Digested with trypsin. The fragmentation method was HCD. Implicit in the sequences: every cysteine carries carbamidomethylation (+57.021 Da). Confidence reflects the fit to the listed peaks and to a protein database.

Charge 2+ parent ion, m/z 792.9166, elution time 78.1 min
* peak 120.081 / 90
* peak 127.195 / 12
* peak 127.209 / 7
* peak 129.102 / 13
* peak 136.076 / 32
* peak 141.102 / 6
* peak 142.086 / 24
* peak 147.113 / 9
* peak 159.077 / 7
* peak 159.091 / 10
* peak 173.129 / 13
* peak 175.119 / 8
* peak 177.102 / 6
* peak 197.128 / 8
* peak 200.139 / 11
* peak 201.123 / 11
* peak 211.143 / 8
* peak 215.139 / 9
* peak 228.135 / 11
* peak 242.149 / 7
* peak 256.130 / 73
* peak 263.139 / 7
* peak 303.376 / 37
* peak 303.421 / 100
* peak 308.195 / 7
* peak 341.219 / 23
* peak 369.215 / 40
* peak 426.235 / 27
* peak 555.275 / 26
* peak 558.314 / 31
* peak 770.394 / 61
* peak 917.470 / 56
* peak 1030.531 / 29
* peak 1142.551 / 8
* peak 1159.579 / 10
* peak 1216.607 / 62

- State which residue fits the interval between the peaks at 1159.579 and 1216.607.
  The two peaks differ by 57.028; this matches glycine (G), residue mass 57.021.

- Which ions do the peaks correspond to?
  120.081 = immonium F; 142.086 = b1; 175.119 = y1; 228.135 = a2; 256.130 = b2; 341.219 = a3; 369.215 = b3; 426.235 = b4; 555.275 = b5; 558.314 = y4; 770.394 = y6; 917.470 = y7; 1030.531 = y8; 1142.551 = y9-NH3; 1159.579 = y9; 1216.607 = y10

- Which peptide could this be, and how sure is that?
  [+42.0106]-VNLGEIFPDFHVR
Estimated probability: 99%

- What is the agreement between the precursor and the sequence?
  Taking 792.9121 as the calculated m/z, the error equals +5.7 ppm.

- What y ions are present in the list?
  y1, y4, y6, y7, y8, y9 and y10.

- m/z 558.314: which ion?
  The peak at m/z 558.314 is assigned to y4, which represents the last 4 residues (FHVR), charge 1+.

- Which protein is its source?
  Peroxiredoxin-6 (PRDX6, A0A2B4S293), residues 413 to 425.